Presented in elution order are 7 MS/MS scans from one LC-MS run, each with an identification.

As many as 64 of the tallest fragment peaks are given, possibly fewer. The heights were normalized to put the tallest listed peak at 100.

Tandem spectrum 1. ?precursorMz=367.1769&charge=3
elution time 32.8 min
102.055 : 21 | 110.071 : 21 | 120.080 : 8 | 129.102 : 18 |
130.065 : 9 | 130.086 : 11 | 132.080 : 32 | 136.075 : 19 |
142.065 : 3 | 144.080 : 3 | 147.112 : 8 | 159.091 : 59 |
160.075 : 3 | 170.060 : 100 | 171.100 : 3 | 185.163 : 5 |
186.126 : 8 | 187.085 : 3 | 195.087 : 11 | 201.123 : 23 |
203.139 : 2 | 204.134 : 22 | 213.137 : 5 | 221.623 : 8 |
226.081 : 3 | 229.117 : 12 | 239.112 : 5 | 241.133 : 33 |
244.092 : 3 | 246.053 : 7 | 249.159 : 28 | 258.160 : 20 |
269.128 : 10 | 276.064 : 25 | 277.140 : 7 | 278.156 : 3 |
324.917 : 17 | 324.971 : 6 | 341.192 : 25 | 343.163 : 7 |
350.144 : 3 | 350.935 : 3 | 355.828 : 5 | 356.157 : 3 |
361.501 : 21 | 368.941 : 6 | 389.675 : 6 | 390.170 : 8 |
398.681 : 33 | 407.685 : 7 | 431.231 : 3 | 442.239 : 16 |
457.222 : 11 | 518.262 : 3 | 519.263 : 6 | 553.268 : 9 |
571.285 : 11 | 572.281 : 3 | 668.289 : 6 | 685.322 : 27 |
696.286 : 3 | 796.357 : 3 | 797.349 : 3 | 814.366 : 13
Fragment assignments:
147.112	y1
204.134	y2
341.192	y3
171.100	y3(2+)
442.239	y4
221.623	y4(2+)
571.285	y5
685.322	y6
343.163	y6(2+)
814.366	y7
407.685	y7(2+)
457.222	y8(2+)
129.102	y1-18
130.086	y1-17
553.268	y5-18
277.140	y5-18(2+)
796.357	y7-18
398.681	y7-18(2+)
258.160	a2
361.501	p-17(3+)
195.087	internal HG
201.123	internal VE-28
226.081	internal EN-18
229.117	internal VE
239.112	internal TH
244.092	internal EN
102.055	imm E
110.071	imm H
159.091	imm W
Peptide: WVENETHGK, near certain
PTMs: none; Explained intensity: 53%; Bond coverage: 8 of 8; Species: Homo sapiens

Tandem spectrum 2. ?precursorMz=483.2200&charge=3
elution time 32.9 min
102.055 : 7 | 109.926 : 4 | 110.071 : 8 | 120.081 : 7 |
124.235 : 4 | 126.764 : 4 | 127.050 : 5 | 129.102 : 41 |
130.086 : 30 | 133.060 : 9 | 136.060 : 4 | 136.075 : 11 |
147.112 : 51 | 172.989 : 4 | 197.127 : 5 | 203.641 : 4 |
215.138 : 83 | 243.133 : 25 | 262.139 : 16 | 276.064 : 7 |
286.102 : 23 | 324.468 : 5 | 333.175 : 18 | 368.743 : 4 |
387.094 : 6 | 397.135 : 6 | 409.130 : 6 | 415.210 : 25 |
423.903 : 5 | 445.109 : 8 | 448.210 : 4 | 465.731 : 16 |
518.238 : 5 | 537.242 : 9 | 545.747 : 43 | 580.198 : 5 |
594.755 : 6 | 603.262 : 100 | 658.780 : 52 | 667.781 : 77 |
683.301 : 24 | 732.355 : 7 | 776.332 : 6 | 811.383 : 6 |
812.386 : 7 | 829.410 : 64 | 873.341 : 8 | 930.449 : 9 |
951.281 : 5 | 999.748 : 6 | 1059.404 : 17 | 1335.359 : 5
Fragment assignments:
147.112	y1
262.139	y2
333.175	y3
448.210	y4
732.355	y6
829.410	y7
415.210	y7(2+)
930.449	y8
465.731	y8(2+)
545.747	y9(2+)
603.262	y10(2+)
667.781	y11(2+)
243.133	b2
129.102	y1-18
130.086	y1-17
812.386	y7-17
537.242	y9-17(2+)
594.755	y10-17(2+)
658.780	y11-18(2+)
215.138	a2
276.064	internal DC(+57.02)
683.301	internal PQRDAD
102.055	imm E
Peptide: LEDC(+57.02)TPQRDADK, near certain
PTMs: carbamidomethylation on C4; Explained intensity: 79%; Bond coverage: 10 of 11; Species: Homo sapiens

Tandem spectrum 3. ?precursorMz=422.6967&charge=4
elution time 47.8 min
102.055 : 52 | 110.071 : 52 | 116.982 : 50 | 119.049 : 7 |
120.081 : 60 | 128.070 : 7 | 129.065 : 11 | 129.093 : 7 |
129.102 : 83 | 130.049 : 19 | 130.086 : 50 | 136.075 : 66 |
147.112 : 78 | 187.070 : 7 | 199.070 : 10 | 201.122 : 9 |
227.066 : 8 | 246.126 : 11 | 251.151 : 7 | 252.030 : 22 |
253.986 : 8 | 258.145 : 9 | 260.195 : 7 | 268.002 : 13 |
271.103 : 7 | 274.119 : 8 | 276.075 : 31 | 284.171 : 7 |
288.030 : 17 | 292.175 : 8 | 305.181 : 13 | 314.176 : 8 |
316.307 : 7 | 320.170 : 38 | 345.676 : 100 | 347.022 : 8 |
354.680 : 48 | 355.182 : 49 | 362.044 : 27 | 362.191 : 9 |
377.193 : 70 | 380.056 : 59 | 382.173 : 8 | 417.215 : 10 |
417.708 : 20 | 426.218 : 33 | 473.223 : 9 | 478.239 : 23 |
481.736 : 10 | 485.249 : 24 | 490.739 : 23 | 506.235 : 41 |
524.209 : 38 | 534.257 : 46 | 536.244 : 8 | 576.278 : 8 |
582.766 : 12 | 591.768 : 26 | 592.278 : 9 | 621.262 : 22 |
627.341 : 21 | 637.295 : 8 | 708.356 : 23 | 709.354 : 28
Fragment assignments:
147.112	y1
305.181	y3
362.191	y6(2+)
426.218	y7(2+)
490.739	y8(2+)
534.257	y9(2+)
591.768	y10(2+)
320.170	b2
377.193	b3
506.235	b4
621.262	b5
129.102	y1-18
130.086	y1-17
417.215	y7-18(2+)
417.708	y7-17(2+)
481.736	y8-18(2+)
582.766	y10-18(2+)
292.175	a2
478.239	a4
102.055	imm E
120.081	imm F
136.075	imm Y
Peptide: RYGEDSEQFRDASK, near certain
PTMs: none; Explained intensity: 49%; Bond coverage: 9 of 13; Species: Homo sapiens

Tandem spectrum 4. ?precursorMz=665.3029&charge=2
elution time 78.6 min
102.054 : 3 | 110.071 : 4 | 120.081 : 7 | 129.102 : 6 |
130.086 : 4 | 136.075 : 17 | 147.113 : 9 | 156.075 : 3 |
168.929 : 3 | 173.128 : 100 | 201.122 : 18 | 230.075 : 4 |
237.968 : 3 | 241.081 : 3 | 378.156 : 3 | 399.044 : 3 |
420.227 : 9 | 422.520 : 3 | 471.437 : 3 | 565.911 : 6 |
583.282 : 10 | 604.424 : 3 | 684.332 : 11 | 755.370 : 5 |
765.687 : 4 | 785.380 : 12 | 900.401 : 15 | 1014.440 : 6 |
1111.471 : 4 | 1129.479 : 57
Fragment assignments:
147.113	y1
420.227	y3
583.282	y4
684.332	y5
785.380	y6
900.401	y7
1014.440	y8
1129.479	y9
201.122	b2
129.102	y1-18
130.086	y1-17
1111.471	y9-18
173.128	a2
230.075	internal N(+0.98)N
136.075	imm Y
Peptide: SIN(+0.98)NDTTYC(+57.02)IK, very likely; or SINN(+0.98)DTTYC(+57.02)IK, long shot
PTMs: deamidation on N3 and carbamidomethylation on C9; Explained intensity: 84%; Bond coverage: 8 of 10; Species: Homo sapiens

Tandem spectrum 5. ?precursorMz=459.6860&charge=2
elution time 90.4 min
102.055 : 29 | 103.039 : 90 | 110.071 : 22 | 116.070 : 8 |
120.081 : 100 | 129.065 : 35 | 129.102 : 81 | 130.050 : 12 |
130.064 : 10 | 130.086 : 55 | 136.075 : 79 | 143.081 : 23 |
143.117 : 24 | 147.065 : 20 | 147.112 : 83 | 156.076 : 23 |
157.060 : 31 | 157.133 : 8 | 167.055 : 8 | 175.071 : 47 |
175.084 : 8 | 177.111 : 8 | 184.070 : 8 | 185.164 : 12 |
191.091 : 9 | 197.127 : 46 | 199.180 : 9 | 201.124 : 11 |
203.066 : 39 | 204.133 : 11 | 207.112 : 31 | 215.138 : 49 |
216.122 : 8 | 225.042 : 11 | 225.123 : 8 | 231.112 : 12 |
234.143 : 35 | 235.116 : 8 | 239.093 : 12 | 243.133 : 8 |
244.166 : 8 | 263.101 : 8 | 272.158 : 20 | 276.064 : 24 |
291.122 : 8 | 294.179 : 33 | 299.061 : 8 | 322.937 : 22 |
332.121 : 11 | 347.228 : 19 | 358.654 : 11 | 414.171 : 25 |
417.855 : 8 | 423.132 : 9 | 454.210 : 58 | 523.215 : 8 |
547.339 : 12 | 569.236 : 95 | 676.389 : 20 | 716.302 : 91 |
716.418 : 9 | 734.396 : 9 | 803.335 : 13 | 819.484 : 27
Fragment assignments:
147.112	y1
294.179	y2
454.210	y3
569.236	y4
716.302	y5
358.654	y5(2+)
803.335	y6
203.066	b2
129.102	y1-18
130.086	y1-17
332.121	b3-18
175.071	a2
423.132	internal FDC(+57.02)
120.081	imm F
Peptide: N(+0.98)SFDC(+57.02)FK, near certain
PTMs: deamidation on N1 and carbamidomethylation on C5; Explained intensity: 43%; Bond coverage: 6 of 6

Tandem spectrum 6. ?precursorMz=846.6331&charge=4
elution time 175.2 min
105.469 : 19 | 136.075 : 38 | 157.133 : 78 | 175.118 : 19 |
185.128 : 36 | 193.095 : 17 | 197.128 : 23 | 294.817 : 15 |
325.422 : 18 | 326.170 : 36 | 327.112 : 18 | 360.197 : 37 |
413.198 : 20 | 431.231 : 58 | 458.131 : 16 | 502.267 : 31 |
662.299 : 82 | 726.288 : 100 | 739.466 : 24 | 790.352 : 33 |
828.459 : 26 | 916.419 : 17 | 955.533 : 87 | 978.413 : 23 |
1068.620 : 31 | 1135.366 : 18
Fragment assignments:
175.118	y1
360.197	y3
431.231	y4
502.267	y5
662.299	y6
790.352	y7
978.413	y9
726.288	y13(2+)
185.128	b2
157.133	a2
197.128	internal PV
326.170	internal PVE
413.198	internal SPVE
136.075	imm Y
Peptide: AIGYATAADC(+57.02)GRTVLSPVEPSC(+57.02)EGMQC(+57.02)AAGQR, very likely
PTMs: carbamidomethylation on C10, carbamidomethylation on C22 and carbamidomethylation on C27; Explained intensity: 67%; Bond coverage: 9 of 31; Species: Homo sapiens

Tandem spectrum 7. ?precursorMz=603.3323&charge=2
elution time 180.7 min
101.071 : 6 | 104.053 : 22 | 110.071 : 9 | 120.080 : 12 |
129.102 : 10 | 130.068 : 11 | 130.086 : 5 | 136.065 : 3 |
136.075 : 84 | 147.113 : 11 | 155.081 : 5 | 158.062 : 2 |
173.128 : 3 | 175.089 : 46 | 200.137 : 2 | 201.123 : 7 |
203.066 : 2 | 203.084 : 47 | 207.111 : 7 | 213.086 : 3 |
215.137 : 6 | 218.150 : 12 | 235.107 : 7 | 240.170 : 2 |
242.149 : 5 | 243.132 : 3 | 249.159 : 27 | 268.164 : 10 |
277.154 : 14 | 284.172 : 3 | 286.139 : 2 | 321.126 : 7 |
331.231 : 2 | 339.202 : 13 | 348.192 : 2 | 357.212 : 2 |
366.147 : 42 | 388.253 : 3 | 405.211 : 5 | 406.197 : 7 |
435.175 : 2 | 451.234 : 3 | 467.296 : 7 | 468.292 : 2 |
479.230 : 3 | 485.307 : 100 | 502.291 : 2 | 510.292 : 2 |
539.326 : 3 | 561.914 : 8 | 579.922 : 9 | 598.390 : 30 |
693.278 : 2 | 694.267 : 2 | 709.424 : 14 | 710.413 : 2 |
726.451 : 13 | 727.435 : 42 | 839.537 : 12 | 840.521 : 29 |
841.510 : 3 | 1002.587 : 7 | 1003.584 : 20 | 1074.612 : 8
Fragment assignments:
147.113	y1
218.150	y2
331.231	y3
388.253	y4
485.307	y5
598.390	y6
727.435	y7
840.521	y8
1003.584	y9
502.291	y9(2+)
1074.612	y10
203.084	b2
366.147	b3
479.230	b4
129.102	y1-18
130.086	y1-17
200.137	y2-18
201.123	y2-17
710.413	y7-17
175.089	a2
451.234	a4
155.081	internal PG
207.111	internal AY-28
215.137	internal LQ(+0.98)-28
235.107	internal AY
242.149	internal GIA
243.132	internal LQ(+0.98)
249.159	internal YL-28
268.164	internal IPG
277.154	internal YL
339.202	internal PGIA
348.192	internal AYL
406.197	internal YLQ(+0.98)
104.053	imm M
136.075	imm Y
Peptide: MAYLQ(+0.98)IPGIAK, near certain
PTMs: deamidation on Q5; Explained intensity: 80%; Bond coverage: 10 of 10; Species: Homo sapiens

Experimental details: Organism(s): Homo sapiens. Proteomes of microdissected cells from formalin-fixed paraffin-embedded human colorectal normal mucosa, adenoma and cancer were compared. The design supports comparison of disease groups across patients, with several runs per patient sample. Digestion was done with trypsin. Fragmentation type: HCD.